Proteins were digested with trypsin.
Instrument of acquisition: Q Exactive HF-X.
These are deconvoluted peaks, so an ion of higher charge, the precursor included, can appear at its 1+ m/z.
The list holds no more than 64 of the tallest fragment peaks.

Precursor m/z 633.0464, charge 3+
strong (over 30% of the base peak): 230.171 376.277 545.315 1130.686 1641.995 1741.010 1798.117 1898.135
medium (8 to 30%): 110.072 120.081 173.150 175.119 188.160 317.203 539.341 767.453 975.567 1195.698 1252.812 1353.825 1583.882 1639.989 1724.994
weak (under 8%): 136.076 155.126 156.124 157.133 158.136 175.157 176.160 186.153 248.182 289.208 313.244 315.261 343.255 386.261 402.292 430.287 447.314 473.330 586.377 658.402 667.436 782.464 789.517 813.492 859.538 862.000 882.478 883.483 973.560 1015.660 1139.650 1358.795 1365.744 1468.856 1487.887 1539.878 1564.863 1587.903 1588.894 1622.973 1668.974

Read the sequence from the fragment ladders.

For precursor m/z 633.0464 and charge 3+: neutral mass 1896.117 Da.

The y-ion series, read from the C-terminus, with a start of 19.018 (water plus a proton):
y1 376.277: +357.259 = K(+229.16)
y2 539.341: +163.064 = Y
y(n) 767.453: +228.112 = a mass that would fit D + L/I, or E + V, or M + P
y(n) 882.478: +115.025 = D
Remainder from the last y ion to MH+: 1014.65 = a stretch that the mass alone does not identify

b ladder as read from the N-terminus, with a proton (1.007) as the base:
b1 317.203: +316.196 = S with the terminal +229.16
b2 430.287: +113.084 = L/I
b3 545.315: +115.028 = D
b4 658.402: +113.087 = L/I
b5 1015.660: +357.258 = K(+229.16)
b6 1130.686: +115.026 = D
b(n) 1358.795: +228.109 = a mass that would fit D + L/I, or E + V, or M + P
Delta (MH+ - H2O - last b): 520.32 = a mass that would fit K(+229.16) + Y

What the steps support is [TMT6plex]-SLDLK[TMT6plex]D[gap 228.109]YK[TMT6plex]; they leave the rest open. L stands for leucine or isoleucine, which have the same mass.

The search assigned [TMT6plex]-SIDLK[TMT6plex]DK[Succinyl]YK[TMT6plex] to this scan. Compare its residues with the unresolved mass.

K[Succinyl] weighs 228.111, for the gap of 228.109.
The peptide's calculated mass is 1896.118 Da.

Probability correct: 90%
Annotation: 136.076 is imm(Y); 230.171 is tag ion; 289.208 is a_1; 317.203 is b_1; 376.277 is y_1; 402.292 is a_2; 430.287 is b_2; 539.341 is y_2; 545.315 is b_3; 586.377 is int(DLK[TMT6plex]); 658.402 is b_4; 767.453 is y_3; 782.464 is y_8-NH3^2; 882.478 is y_4; 883.483 is y_4 isotope; 1015.660 is b_5; 1130.686 is b_6; 1358.795 is b_7